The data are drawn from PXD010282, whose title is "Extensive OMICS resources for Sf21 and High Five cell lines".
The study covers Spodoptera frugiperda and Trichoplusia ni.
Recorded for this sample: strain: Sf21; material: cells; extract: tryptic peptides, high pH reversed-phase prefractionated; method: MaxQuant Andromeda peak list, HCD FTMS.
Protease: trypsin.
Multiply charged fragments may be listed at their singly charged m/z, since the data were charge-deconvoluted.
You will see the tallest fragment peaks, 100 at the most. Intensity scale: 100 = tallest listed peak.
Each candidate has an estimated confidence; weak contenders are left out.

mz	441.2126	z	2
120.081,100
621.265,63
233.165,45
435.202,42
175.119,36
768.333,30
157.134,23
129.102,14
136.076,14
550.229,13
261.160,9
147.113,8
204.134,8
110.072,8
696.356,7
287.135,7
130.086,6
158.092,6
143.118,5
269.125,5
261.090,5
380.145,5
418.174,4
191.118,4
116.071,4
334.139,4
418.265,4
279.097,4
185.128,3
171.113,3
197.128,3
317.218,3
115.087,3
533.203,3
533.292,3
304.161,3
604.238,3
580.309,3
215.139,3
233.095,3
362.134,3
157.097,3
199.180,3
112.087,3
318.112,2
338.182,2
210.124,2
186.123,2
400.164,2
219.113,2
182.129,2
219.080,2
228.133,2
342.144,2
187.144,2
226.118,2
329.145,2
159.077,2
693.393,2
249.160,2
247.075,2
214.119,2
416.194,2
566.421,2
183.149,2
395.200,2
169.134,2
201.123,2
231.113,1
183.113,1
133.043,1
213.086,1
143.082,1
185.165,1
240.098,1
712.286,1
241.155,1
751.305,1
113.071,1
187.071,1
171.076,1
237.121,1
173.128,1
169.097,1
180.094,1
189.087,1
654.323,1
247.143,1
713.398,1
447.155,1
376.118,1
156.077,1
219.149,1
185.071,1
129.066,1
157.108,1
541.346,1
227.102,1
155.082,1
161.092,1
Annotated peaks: 112.087 imm R-NH3, 120.081 imm F, 157.108 y1-H2O, 158.092 y1-NH3, 159.077 int AD-CO, 175.119 y1, 187.071 int AD, 191.118 int FA-CO, 219.080 int DM-CO, 219.113 int FA, 233.095 int ME-CO, 233.165 a2, 247.075 int DM, 261.090 int ME, 261.160 b2, 287.135 y2-NH3, 304.161 y2, 318.112 int ADM, 334.139 int FAD, 376.118 int DME, 418.174 y3-NH3, 435.202 y3, 447.155 int ADME, 533.203 y4-NH3, 550.229 y4, 604.238 y5-NH3, 621.265 y5, 751.305 y6-NH3, 768.333 y6
Peptide call: LFADMER
Estimated confidence: near certain
Next best: none in contention
Mods: none
Theoretical neutral mass: 880.4113 Da
Error: -0.7 ppm
Share of listed intensity explained: 65%
Backbone bonds with an ion: 6 of 6
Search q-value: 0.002
Measured neutral mass: 880.411 Da
Residues whose order the peaks leave open: none